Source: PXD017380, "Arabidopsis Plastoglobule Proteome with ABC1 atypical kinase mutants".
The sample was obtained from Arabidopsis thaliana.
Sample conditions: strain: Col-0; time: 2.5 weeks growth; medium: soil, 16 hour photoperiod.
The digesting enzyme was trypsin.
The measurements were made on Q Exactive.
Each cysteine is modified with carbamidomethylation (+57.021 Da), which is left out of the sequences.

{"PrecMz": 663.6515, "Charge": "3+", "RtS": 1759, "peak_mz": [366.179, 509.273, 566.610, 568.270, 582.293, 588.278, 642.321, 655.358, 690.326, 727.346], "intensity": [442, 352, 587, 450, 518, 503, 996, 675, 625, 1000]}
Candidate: LDHQVNFGDHVAM(ox)FGSAK
Match confidence: 0.60
Fragment annotation: y5 (509.27); y7 +AM(ox) (727.35); y11++ (568.27); b3 +LDH (366.18); b6-NH3 (690.33)